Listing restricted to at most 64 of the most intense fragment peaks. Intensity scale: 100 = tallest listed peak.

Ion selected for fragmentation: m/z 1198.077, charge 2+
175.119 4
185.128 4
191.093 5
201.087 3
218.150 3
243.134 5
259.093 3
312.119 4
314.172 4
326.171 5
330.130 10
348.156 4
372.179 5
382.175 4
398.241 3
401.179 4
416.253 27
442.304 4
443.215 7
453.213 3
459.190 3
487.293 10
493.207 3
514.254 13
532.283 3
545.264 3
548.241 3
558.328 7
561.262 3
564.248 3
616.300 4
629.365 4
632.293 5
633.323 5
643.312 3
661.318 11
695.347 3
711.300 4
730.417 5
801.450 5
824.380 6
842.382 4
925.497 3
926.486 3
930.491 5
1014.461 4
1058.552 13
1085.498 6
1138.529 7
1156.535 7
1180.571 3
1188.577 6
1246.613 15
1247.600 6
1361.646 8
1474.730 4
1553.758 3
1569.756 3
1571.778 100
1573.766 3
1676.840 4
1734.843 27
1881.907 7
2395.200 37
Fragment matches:
218.150	y2
416.253	y4
487.293	y5
558.328	y6
629.365	y7
730.417	y8
801.450	y9
930.491	y10
1058.552	y12
1246.613	y14
1361.646	y15
1474.730	y16
1571.778	y17
1734.843	y18
1881.907	y19
185.128	b2
314.172	b3
443.215	b4
514.254	b5
661.318	b6
824.380	b7
398.241	y4-H2O
1553.758	y17-H2O
643.312	b6-H2O
1188.577	b11-H2O
633.323	a6
201.087	internal EA
243.134	internal LE
259.093	internal EE
312.119	internal EEA-H2O
326.171	internal PLD
330.130	internal EEA
348.156	internal EAF
372.179	internal LEE
382.175	internal AFY
Likeliest peptide: ALEEAFYPLDGMGAEATAAAPTAK
Confidence in the match: 0.99
Bond coverage: 18 of 23 | Protein match: site-specific DNA-methyltransferase (adenine-specific) (SRIMR7_20875, A0ABY3Z3A6) | Residues: 774-797 | Protein's organism: Streptomyces rimosus | Precursor neutral mass: 2394.139 Da

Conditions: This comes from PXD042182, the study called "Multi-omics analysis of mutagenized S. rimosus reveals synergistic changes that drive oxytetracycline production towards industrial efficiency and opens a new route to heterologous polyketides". Sample organism: Streptomyces rimosus subsp. rimosus. Sample details: material: cells. Proteins were proteolysed with trypsin. Instrument | Q Exactive HF. Fragments with a clear isotope pattern were recalculated as singly charged ions.